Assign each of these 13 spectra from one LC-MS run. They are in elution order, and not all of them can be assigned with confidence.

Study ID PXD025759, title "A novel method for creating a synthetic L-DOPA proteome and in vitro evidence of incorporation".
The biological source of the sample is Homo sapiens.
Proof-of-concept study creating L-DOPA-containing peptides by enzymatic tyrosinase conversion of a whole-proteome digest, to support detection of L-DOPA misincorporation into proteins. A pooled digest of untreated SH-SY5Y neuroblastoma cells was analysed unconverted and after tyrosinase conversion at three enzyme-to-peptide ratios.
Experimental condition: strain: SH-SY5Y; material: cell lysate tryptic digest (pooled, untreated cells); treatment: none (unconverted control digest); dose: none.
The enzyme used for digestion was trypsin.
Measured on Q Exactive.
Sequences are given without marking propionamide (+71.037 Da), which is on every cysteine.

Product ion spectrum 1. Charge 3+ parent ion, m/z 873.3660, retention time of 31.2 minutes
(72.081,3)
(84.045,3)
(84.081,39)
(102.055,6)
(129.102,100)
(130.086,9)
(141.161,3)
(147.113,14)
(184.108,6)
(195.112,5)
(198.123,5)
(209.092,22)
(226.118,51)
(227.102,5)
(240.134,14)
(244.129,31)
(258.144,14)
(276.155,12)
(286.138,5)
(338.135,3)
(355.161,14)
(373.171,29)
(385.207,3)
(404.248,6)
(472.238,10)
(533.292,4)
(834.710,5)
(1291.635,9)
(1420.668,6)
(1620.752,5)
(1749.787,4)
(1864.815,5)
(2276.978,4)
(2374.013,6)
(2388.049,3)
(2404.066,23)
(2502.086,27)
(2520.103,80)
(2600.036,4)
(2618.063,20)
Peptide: MNNSGYSDAGLGLGDETDEMPSTEK
Estimated probability: 60%
Matched peaks:
(72.081,3) [?]
(84.045,3) [E-H2O immonium]
(84.081,39) [K-NH3 immonium]
(102.055,6) [E immonium]
(129.102,100) [y1-H2O+]
(130.086,9) [y1-NH3+]
(141.161,3) [?]
(147.113,14) [y1+]
(184.108,6) [?]
(195.112,5) [?]
(198.123,5) [?]
(209.092,22) [?]
(226.118,51) [?]
(227.102,5) [?]
(240.134,14) [?]
(244.129,31) [?]
(258.144,14) [y2-H2O+]
(276.155,12) [y2+]
(286.138,5) [?]
(338.135,3) [?]
(355.161,14) [?]
(373.171,29) [?]
(385.207,3) [?]
(404.248,6) [?]
(472.238,10) [?]
(533.292,4) [?]
(834.710,5) [?]
(1291.635,9) [?]
(1420.668,6) [?]
(1620.752,5) [?]
(1749.787,4) [y17+]
(1864.815,5) [y18+]
(2276.978,4) [?]
(2374.013,6) [?]
(2388.049,3) [?]
(2404.066,23) [?]
(2502.086,27) [?]
(2520.103,80) [?]
(2600.036,4) [?]
(2618.063,20) [?]

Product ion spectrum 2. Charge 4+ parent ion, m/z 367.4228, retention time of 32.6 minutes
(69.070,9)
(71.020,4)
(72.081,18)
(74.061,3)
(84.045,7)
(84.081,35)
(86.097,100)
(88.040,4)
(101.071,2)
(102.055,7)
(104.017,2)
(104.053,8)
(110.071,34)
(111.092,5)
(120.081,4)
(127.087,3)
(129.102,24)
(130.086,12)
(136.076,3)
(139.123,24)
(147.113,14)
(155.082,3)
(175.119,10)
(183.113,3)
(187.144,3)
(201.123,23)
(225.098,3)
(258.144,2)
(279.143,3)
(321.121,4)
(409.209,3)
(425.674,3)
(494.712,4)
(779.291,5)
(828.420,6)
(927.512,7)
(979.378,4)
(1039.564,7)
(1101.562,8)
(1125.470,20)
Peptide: IDIHSCNHEAEK
Estimated probability: 90%
Calculated mass: 1465.6620 Da
Backbone bonds with an ion: 3 of 11
Matched peaks:
(69.070,9) [?]
(71.020,4) [?]
(72.081,18) [?]
(74.061,3) [y1++]
(84.045,7) [E-H2O immonium]
(84.081,35) [K-NH3 immonium]
(86.097,100) [L/I immonium]
(88.040,4) [D immonium]
(101.071,2) [?]
(102.055,7) [E immonium]
(104.017,2) [?]
(104.053,8) [?]
(110.071,34) [H immonium]
(111.092,5) [?]
(120.081,4) [?]
(127.087,3) [?]
(129.102,24) [y1-H2O+]
(130.086,12) [y1-NH3+]
(136.076,3) [?]
(139.123,24) [?]
(147.113,14) [y1+]
(155.082,3) [?]
(175.119,10) [?]
(183.113,3) [?]
(187.144,3) [?]
(201.123,23) [a2+]
(225.098,3) [int HS]
(258.144,2) [y2-H2O+]
(279.143,3) [?]
(321.121,4) [?]
(409.209,3) [?]
(425.674,3) [?]
(494.712,4) [y8++]
(779.291,5) [?]
(828.420,6) [?]
(927.512,7) [?]
(979.378,4) [?]
(1039.564,7) [?]
(1101.562,8) [?]
(1125.470,20) [y9+]

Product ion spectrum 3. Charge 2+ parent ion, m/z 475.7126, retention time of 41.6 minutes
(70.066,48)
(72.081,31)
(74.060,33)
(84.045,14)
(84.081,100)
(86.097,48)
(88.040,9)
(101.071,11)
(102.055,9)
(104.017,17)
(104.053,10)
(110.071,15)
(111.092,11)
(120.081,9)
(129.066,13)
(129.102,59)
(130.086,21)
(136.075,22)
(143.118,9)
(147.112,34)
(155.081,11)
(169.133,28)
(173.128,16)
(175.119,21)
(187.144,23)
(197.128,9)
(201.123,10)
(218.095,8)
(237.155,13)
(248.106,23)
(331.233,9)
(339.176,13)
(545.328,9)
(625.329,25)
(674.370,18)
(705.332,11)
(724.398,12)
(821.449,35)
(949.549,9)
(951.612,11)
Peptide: NMGADLCR
Estimated probability: 90%
Calculated mass: 949.4110 Da
Backbone bonds with an ion: 2 of 7
Matched peaks:
(70.066,48) [?]
(72.081,31) [?]
(74.060,33) [?]
(84.045,14) [?]
(84.081,100) [?]
(86.097,48) [L/I immonium]
(88.040,9) [D immonium]
(101.071,11) [?]
(102.055,9) [?]
(104.017,17) [?]
(104.053,10) [M immonium]
(110.071,15) [?]
(111.092,11) [?]
(120.081,9) [?]
(129.066,13) [?]
(129.102,59) [?]
(130.086,21) [?]
(136.075,22) [?]
(143.118,9) [?]
(147.112,34) [?]
(155.081,11) [?]
(169.133,28) [?]
(173.128,16) [?]
(175.119,21) [y1+]
(187.144,23) [?]
(197.128,9) [?]
(201.123,10) [?]
(218.095,8) [a2+]
(237.155,13) [?]
(248.106,23) [?]
(331.233,9) [?]
(339.176,13) [?]
(545.328,9) [?]
(625.329,25) [?]
(674.370,18) [?]
(705.332,11) [y6+]
(724.398,12) [?]
(821.449,35) [?]
(949.549,9) [?]
(951.612,11) [?]

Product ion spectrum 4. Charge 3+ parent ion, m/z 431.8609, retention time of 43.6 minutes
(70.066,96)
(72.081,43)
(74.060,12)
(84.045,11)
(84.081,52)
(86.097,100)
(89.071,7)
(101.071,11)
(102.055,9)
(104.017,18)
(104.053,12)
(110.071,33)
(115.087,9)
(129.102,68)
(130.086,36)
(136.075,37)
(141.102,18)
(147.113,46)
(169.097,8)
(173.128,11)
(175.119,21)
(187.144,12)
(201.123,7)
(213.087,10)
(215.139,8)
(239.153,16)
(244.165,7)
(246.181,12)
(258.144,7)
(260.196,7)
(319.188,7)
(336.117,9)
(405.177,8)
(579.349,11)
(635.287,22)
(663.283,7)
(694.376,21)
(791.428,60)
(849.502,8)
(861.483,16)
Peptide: (pyro)-QREEHYFCK
Estimated probability: 90%
Calculated mass: 1292.5608 Da
Backbone bonds with an ion: 2 of 8
Matched peaks:
(70.066,96) [?]
(72.081,43) [?]
(74.060,12) [y1++]
(84.045,11) [a1+]
(84.081,52) [K-NH3 immonium]
(86.097,100) [?]
(89.071,7) [?]
(101.071,11) [Q immonium]
(102.055,9) [E immonium]
(104.017,18) [?]
(104.053,12) [?]
(110.071,33) [H immonium]
(115.087,9) [?]
(129.102,68) [y1-H2O+]
(130.086,36) [y1-NH3+]
(136.075,37) [Y immonium]
(141.102,18) [?]
(147.113,46) [y1+]
(169.097,8) [?]
(173.128,11) [?]
(175.119,21) [?]
(187.144,12) [?]
(201.123,7) [?]
(213.087,10) [?]
(215.139,8) [?]
(239.153,16) [?]
(244.165,7) [?]
(246.181,12) [?]
(258.144,7) [?]
(260.196,7) [?]
(319.188,7) [?]
(336.117,9) [?]
(405.177,8) [?]
(579.349,11) [?]
(635.287,22) [a5+]
(663.283,7) [b5+]
(694.376,21) [?]
(791.428,60) [?]
(849.502,8) [?]
(861.483,16) [?]

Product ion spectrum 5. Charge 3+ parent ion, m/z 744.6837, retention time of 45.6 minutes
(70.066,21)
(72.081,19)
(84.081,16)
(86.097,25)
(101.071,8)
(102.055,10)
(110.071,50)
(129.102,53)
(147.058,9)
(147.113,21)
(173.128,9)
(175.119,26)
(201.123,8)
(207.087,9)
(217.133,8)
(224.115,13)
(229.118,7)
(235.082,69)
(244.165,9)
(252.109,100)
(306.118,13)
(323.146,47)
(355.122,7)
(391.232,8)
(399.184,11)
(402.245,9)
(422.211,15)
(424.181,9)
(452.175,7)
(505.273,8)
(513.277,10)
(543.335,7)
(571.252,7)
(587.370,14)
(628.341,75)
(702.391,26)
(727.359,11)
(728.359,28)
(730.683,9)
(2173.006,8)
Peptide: NHAVVCQGCHNAIDPEVQR
Estimated probability: 90%
Calculated mass: 2231.0324 Da
Backbone bonds with an ion: 6 of 18
Matched peaks:
(70.066,21) [P immonium]
(72.081,19) [V immonium]
(84.081,16) [?]
(86.097,25) [L/I immonium]
(101.071,8) [Q immonium]
(102.055,10) [E immonium]
(110.071,50) [H immonium]
(129.102,53) [?]
(147.058,9) [?]
(147.113,21) [?]
(173.128,9) [?]
(175.119,26) [y1+]
(201.123,8) [int ID-CO]
(207.087,9) [?]
(217.133,8) [?]
(224.115,13) [a2+]
(229.118,7) [int ID]
(235.082,69) [b2-NH3+]
(244.165,9) [?]
(252.109,100) [b2+]
(306.118,13) [b3-NH3+]
(323.146,47) [b3+]
(355.122,7) [?]
(391.232,8) [?]
(399.184,11) [?]
(402.245,9) [y3+]
(422.211,15) [b4+]
(424.181,9) [?]
(452.175,7) [?]
(505.273,8) [?]
(513.277,10) [y4-H2O+]
(543.335,7) [?]
(571.252,7) [?]
(587.370,14) [?]
(628.341,75) [y5+]
(702.391,26) [?]
(727.359,11) [?]
(728.359,28) [?]
(730.683,9) [?]
(2173.006,8) [?]

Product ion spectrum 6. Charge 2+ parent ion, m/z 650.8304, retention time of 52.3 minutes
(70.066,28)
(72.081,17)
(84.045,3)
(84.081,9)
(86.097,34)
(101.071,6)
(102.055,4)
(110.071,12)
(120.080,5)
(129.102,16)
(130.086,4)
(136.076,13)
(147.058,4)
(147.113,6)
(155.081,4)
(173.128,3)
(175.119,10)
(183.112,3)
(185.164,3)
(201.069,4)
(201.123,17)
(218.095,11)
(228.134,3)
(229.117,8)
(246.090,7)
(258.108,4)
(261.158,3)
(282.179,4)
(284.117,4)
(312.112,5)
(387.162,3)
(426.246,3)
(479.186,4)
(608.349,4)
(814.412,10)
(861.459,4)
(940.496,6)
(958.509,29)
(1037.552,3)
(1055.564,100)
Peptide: ACPPGTAACLVR
Estimated probability: 90%
Calculated mass: 1299.6428 Da
Backbone bonds with an ion: 4 of 11
Matched peaks:
(70.066,28) [P immonium]
(72.081,17) [V immonium]
(84.045,3) [?]
(84.081,9) [?]
(86.097,34) [L/I immonium]
(101.071,6) [?]
(102.055,4) [?]
(110.071,12) [?]
(120.080,5) [?]
(129.102,16) [?]
(130.086,4) [?]
(136.076,13) [?]
(147.058,4) [?]
(147.113,6) [?]
(155.081,4) [int PG]
(173.128,3) [?]
(175.119,10) [y1+]
(183.112,3) [?]
(185.164,3) [?]
(201.069,4) [?]
(201.123,17) [?]
(218.095,11) [a2+]
(228.134,3) [?]
(229.117,8) [?]
(246.090,7) [b2+]
(258.108,4) [?]
(261.158,3) [?]
(282.179,4) [?]
(284.117,4) [?]
(312.112,5) [?]
(387.162,3) [?]
(426.246,3) [?]
(479.186,4) [?]
(608.349,4) [?]
(814.412,10) [?]
(861.459,4) [y8+]
(940.496,6) [y9-H2O+]
(958.509,29) [y9+]
(1037.552,3) [y10-H2O+]
(1055.564,100) [y10+]

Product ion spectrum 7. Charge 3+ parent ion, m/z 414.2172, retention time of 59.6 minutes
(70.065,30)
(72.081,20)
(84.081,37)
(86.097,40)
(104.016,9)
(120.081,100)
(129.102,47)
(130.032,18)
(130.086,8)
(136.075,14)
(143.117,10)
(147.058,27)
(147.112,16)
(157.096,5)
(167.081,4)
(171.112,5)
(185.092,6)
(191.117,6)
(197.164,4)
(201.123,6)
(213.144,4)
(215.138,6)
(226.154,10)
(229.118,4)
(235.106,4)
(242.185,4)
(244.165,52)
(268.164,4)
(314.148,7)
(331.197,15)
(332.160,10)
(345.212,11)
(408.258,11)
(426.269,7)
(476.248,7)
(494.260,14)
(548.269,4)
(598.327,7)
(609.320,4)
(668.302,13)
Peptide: KIPSFCYSPK
Estimated probability: 99%
Calculated mass: 1239.6322 Da
Backbone bonds with an ion: 7 of 9
Matched peaks:
(70.065,30) [P immonium]
(72.081,20) [?]
(84.081,37) [K-NH3 immonium]
(86.097,40) [L/I immonium]
(104.016,9) [?]
(120.081,100) [F immonium]
(129.102,47) [y1-H2O+]
(130.032,18) [?]
(130.086,8) [y1-NH3+]
(136.075,14) [Y immonium]
(143.117,10) [?]
(147.058,27) [?]
(147.112,16) [y1+]
(157.096,5) [y3-H2O++]
(167.081,4) [int PS-H2O]
(171.112,5) [?]
(185.092,6) [int PS]
(191.117,6) [?]
(197.164,4) [?]
(201.123,6) [?]
(213.144,4) [?]
(215.138,6) [?]
(226.154,10) [y2-H2O+]
(229.118,4) [?]
(235.106,4) [int SF]
(242.185,4) [b2+]
(244.165,52) [y2+]
(268.164,4) [?]
(314.148,7) [int PSF-H2O]
(331.197,15) [y3+]
(332.160,10) [int PSF]
(345.212,11) [?]
(408.258,11) [b4-H2O+]
(426.269,7) [b4+]
(476.248,7) [y4-H2O+]
(494.260,14) [y4+]
(548.269,4) [?]
(598.327,7) [?]
(609.320,4) [?]
(668.302,13) [y5+]

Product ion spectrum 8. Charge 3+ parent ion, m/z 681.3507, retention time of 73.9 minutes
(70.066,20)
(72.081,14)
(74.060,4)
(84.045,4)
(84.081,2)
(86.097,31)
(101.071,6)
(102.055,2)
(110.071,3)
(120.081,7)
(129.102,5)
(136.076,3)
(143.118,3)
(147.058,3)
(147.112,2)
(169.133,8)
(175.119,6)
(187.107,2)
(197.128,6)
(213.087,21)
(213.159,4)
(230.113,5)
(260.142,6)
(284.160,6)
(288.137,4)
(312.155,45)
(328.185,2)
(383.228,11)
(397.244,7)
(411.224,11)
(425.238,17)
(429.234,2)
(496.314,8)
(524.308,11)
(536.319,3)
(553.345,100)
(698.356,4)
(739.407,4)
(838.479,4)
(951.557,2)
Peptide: LCTQLEGLQSTVTGHVER
Estimated probability: 60%
Matched peaks:
(70.066,20) [?]
(72.081,14) [V immonium]
(74.060,4) [T immonium]
(84.045,4) [E-H2O immonium]
(84.081,2) [?]
(86.097,31) [L/I immonium]
(101.071,6) [Q immonium]
(102.055,2) [E immonium]
(110.071,3) [H immonium]
(120.081,7) [?]
(129.102,5) [?]
(136.076,3) [?]
(143.118,3) [?]
(147.058,3) [?]
(147.112,2) [?]
(169.133,8) [?]
(175.119,6) [y1+]
(187.107,2) [?]
(197.128,6) [?]
(213.087,21) [?]
(213.159,4) [?]
(230.113,5) [?]
(260.142,6) [a2+]
(284.160,6) [?]
(288.137,4) [b2+]
(312.155,45) [?]
(328.185,2) [?]
(383.228,11) [?]
(397.244,7) [?]
(411.224,11) [?]
(425.238,17) [?]
(429.234,2) [?]
(496.314,8) [?]
(524.308,11) [?]
(536.319,3) [?]
(553.345,100) [?]
(698.356,4) [y6+]
(739.407,4) [?]
(838.479,4) [?]
(951.557,2) [?]

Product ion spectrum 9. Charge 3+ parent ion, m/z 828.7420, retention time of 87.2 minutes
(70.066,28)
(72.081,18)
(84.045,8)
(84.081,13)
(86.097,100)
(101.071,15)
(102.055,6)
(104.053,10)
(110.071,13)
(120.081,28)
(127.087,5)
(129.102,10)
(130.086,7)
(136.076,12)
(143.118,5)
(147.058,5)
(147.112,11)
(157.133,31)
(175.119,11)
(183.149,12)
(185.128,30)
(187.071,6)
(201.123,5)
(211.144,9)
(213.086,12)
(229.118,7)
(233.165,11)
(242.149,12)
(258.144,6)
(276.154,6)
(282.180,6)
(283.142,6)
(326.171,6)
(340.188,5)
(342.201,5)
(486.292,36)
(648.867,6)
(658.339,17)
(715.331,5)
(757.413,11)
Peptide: ALASCHSLMQLDDGTLVGDPLEK
Estimated probability: 90%
Calculated mass: 2483.2036 Da
Backbone bonds with an ion: 6 of 22
Matched peaks:
(70.066,28) [P immonium]
(72.081,18) [V immonium]
(84.045,8) [E-H2O immonium]
(84.081,13) [K-NH3 immonium]
(86.097,100) [L/I immonium]
(101.071,15) [Q immonium]
(102.055,6) [E immonium]
(104.053,10) [M immonium]
(110.071,13) [H immonium]
(120.081,28) [?]
(127.087,5) [?]
(129.102,10) [y1-H2O+]
(130.086,7) [y1-NH3+]
(136.076,12) [?]
(143.118,5) [?]
(147.058,5) [?]
(147.112,11) [y1+]
(157.133,31) [a2+]
(175.119,11) [?]
(183.149,12) [int PL-CO]
(185.128,30) [b2+]
(187.071,6) [?]
(201.123,5) [int SL]
(211.144,9) [int PL]
(213.086,12) [int DP]
(229.118,7) [int LD]
(233.165,11) [?]
(242.149,12) [int QL]
(258.144,6) [y2-H2O+]
(276.154,6) [y2+]
(282.180,6) [?]
(283.142,6) [?]
(326.171,6) [int DPL]
(340.188,5) [int PLE]
(342.201,5) [?]
(486.292,36) [y4+]
(648.867,6) [?]
(658.339,17) [y6+]
(715.331,5) [?]
(757.413,11) [y7+]

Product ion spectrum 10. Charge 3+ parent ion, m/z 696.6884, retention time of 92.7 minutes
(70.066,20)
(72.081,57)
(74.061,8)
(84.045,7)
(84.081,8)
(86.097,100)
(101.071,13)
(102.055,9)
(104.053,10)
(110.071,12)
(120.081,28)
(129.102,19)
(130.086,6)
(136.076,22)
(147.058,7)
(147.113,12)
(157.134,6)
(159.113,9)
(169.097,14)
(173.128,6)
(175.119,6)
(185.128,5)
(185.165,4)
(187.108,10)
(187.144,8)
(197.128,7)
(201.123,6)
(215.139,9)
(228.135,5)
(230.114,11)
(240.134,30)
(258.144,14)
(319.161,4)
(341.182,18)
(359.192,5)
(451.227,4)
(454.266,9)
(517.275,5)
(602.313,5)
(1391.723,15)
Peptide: VSALTQMESACVSIHEALK
Estimated probability: 60%
Matched peaks:
(70.066,20) [?]
(72.081,57) [V immonium]
(74.061,8) [y1++]
(84.045,7) [E-H2O immonium]
(84.081,8) [K-NH3 immonium]
(86.097,100) [L/I immonium]
(101.071,13) [Q immonium]
(102.055,9) [E immonium]
(104.053,10) [M immonium]
(110.071,12) [H immonium]
(120.081,28) [?]
(129.102,19) [y1-H2O+]
(130.086,6) [y1-NH3+]
(136.076,22) [?]
(147.058,7) [?]
(147.113,12) [y1+]
(157.134,6) [int AL-CO]
(159.113,9) [a2+]
(169.097,14) [b2-H2O+]
(173.128,6) [int SI-CO]
(175.119,6) [?]
(185.128,5) [int AL]
(185.165,4) [?]
(187.108,10) [b2+]
(187.144,8) [int LT-CO]
(197.128,7) [int LT-H2O]
(201.123,6) [int SI]
(215.139,9) [int LT]
(228.135,5) [?]
(230.114,11) [int TQ]
(240.134,30) [b3-H2O+]
(258.144,14) [b3+]
(319.161,4) [?]
(341.182,18) [?]
(359.192,5) [?]
(451.227,4) [int IHEA]
(454.266,9) [b5-H2O+]
(517.275,5) [?]
(602.313,5) [?]
(1391.723,15) [?]

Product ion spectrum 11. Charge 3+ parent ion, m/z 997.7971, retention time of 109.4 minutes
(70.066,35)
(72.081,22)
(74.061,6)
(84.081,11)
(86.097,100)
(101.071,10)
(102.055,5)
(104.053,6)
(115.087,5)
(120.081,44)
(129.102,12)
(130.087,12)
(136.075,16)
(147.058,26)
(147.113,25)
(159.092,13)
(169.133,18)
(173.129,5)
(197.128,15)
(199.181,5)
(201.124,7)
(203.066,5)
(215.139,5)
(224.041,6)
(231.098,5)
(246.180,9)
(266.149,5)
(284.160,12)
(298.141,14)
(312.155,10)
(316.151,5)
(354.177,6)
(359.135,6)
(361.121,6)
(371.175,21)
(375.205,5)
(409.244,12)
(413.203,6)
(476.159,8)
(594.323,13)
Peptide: DSLPVCPVDASGCFTTEVTDFAGQYVK
Estimated probability: 90%
Calculated mass: 2990.3678 Da
Backbone bonds with an ion: 7 of 26
Matched peaks:
(70.066,35) [P immonium]
(72.081,22) [V immonium]
(74.061,6) [y1++]
(84.081,11) [K-NH3 immonium]
(86.097,100) [L/I immonium]
(101.071,10) [Q immonium]
(102.055,5) [E immonium]
(104.053,6) [?]
(115.087,5) [?]
(120.081,44) [F immonium]
(129.102,12) [y1-H2O+]
(130.087,12) [y1-NH3+]
(136.075,16) [Y immonium]
(147.058,26) [?]
(147.113,25) [y1+]
(159.092,13) [?]
(169.133,18) [int PV-CO]
(173.129,5) [int SL-CO]
(197.128,15) [int PV]
(199.181,5) [?]
(201.124,7) [int SL]
(203.066,5) [b2+]
(215.139,5) [?]
(224.041,6) [?]
(231.098,5) [int TE]
(246.180,9) [y2+]
(266.149,5) [?]
(284.160,12) [?]
(298.141,14) [b3-H2O+]
(312.155,10) [int PVD]
(316.151,5) [b3+]
(354.177,6) [?]
(359.135,6) [?]
(361.121,6) [?]
(371.175,21) [int PVC]
(375.205,5) [?]
(409.244,12) [y3+]
(413.203,6) [b4+]
(476.159,8) [?]
(594.323,13) [y5+]

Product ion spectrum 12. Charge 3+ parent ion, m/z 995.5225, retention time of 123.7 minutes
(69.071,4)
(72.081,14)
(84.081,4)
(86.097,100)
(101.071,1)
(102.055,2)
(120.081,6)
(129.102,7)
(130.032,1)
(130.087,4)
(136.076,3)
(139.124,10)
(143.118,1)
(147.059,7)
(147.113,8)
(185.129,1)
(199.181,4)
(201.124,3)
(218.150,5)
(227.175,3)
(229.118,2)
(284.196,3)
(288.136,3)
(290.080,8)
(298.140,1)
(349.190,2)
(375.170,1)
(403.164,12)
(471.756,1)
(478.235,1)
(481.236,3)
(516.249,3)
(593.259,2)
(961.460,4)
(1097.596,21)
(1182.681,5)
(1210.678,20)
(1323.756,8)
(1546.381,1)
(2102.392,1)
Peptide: LGRPTLSSEVGIIICDIANPASLDEMAK
Estimated probability: 90%
Calculated mass: 2983.5358 Da
Backbone bonds with an ion: 9 of 27
Matched peaks:
(69.071,4) [?]
(72.081,14) [V immonium]
(84.081,4) [K-NH3 immonium]
(86.097,100) [L/I immonium]
(101.071,1) [?]
(102.055,2) [E immonium]
(120.081,6) [?]
(129.102,7) [y1-H2O+]
(130.032,1) [?]
(130.087,4) [y1-NH3+]
(136.076,3) [?]
(139.124,10) [?]
(143.118,1) [a2+]
(147.059,7) [?]
(147.113,8) [y1+]
(185.129,1) [int IA]
(199.181,4) [int II-CO]
(201.124,3) [y2-NH3+]
(218.150,5) [y2+]
(227.175,3) [int II]
(229.118,2) [int EV]
(284.196,3) [int GII]
(288.136,3) [int IC]
(290.080,8) [int CD]
(298.140,1) [?]
(349.190,2) [y3+]
(375.170,1) [?]
(403.164,12) [int ICD]
(471.756,1) [?]
(478.235,1) [y4+]
(481.236,3) [y9++]
(516.249,3) [int IICD]
(593.259,2) [y5+]
(961.460,4) [y9+]
(1097.596,21) [b11+]
(1182.681,5) [a12+]
(1210.678,20) [b12+]
(1323.756,8) [b13+]
(1546.381,1) [?]
(2102.392,1) [?]

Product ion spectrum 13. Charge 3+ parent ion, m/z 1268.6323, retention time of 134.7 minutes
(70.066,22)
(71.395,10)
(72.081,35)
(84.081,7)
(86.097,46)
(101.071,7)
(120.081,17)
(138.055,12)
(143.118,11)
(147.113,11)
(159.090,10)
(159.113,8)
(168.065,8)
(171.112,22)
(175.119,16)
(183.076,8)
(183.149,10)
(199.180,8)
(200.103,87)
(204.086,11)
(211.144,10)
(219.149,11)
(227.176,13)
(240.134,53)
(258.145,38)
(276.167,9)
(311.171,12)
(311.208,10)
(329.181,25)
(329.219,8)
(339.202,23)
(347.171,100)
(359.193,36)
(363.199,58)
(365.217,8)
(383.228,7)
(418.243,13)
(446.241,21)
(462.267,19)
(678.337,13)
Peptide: VASVASTLETTFETISTLSGVDLENGTCSHPLIPDK
Estimated probability: 60%
Matched peaks:
(70.066,22) [P immonium]
(71.395,10) [?]
(72.081,35) [V immonium]
(84.081,7) [K-NH3 immonium]
(86.097,46) [L/I immonium]
(101.071,7) [?]
(120.081,17) [F immonium]
(138.055,12) [?]
(143.118,11) [a2+]
(147.113,11) [y1+]
(159.090,10) [?]
(159.113,8) [?]
(168.065,8) [?]
(171.112,22) [b2+]
(175.119,16) [?]
(183.076,8) [?]
(183.149,10) [?]
(199.180,8) [?]
(200.103,87) [?]
(204.086,11) [?]
(211.144,10) [?]
(219.149,11) [?]
(227.176,13) [?]
(240.134,53) [b3-H2O+]
(258.145,38) [b3+]
(276.167,9) [?]
(311.171,12) [?]
(311.208,10) [?]
(329.181,25) [int ASVA]
(329.219,8) [?]
(339.202,23) [b4-H2O+]
(347.171,100) [?]
(359.193,36) [y3+]
(363.199,58) [?]
(365.217,8) [?]
(383.228,7) [?]
(418.243,13) [?]
(446.241,21) [?]
(462.267,19) [?]
(678.337,13) [?]